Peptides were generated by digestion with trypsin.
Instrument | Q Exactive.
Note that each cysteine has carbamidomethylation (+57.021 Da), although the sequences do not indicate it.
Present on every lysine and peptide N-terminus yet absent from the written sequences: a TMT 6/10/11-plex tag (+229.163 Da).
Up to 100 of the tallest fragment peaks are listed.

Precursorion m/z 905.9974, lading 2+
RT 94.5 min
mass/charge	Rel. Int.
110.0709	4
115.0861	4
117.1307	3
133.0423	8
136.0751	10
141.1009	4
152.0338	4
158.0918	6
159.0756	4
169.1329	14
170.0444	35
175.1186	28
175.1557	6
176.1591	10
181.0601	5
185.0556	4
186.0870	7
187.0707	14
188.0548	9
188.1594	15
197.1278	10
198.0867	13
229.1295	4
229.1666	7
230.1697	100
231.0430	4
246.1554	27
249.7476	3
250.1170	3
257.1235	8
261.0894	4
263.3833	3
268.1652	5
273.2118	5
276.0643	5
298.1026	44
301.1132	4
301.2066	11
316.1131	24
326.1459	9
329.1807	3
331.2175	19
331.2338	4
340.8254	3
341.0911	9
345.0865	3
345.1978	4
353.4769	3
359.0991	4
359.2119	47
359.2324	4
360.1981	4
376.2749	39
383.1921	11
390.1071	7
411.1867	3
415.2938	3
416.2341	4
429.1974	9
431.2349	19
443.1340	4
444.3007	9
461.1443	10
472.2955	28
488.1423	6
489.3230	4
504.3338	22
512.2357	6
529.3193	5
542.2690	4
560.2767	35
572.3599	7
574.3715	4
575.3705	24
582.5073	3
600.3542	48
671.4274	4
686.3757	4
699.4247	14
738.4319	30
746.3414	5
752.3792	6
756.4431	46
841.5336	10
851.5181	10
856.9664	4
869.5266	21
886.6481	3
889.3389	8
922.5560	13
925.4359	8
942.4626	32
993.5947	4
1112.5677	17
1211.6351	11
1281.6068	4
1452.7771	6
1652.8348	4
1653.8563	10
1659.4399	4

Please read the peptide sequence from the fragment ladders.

Precursor at m/z 905.9974 and 2+, hence neutral mass 1809.980 Da.

y ions: C-terminus first, starting mass water plus a proton (19.018):
y1 175.1186: +156.1008 = R
y3 360.1981: +185.0795 = a gap that may be A + N, or G + Q (this step gives no order)
y4 431.2349: +71.0368 = A
y5 560.2767: +129.0418 = E
y 746.3414: +186.0647 = a gap that may be W, or A + D, or E + G (this step gives no order)
y 942.4626: +196.1212 = a gap that may be P + V (this step gives no order)
y 1112.5677: +170.1051 = a gap that may be A + V, or G + L/I (this step gives no order)
y 1211.6351: +99.0674 = V
y 1452.7771: +241.1420 = a gap that may be L/I + Q (this step gives no order)
Step from the last y ion to MH+: 358.21 = E with the terminal +229.16

Stepping through the b ions from the N-terminus, beginning from a proton (1.007):
b1 359.2119: +358.2046 = E with the terminal +229.16
b2 472.2955: +113.0836 = L/I
b3 600.3542: +128.0587 = Q
b4 699.4247: +99.0705 = V
b5 756.4431: +57.0184 = G
b6 869.5266: +113.0835 = L/I

Combined: ELQVGL{196.1212}{186.0647}EA{185.0795}R. These steps give only the mass of each gap. Any L could be I.

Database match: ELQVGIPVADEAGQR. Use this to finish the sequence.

Gap 196.1212 -> PV (196.121)
Gap 186.0647 -> AD (186.064)
Gap 185.0795 -> GQ (185.080)
Its calculated mass is 1809.979 Da, and the precursor gives 1809.980.

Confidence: 99%
Fragment assignments:
175.1186	y1
360.1981	y3
431.2349	y4
560.2767	y5
746.3414	y7
942.4626	y9
1112.5677	y11
1211.6351	y12
1452.7771	y14
359.2119	b1
472.2955	b2
600.3542	b3
699.4247	b4
756.4431	b5
869.5266	b6
158.0918	y1-NH3
542.2690	y5-H2O
925.4359	y9-NH3
738.4319	b5-H2O
851.5181	b6-H2O
331.2175	a1
444.3007	a2
572.3599	a3
671.4274	a4
841.5336	a6
257.1235	int. AGQ
268.1652	int. GIP
298.1026	int. ADE-H2O
316.1131	int. ADE
383.1921	int. PVAD
512.2357	int. PVADE
230.1697	cleaved tag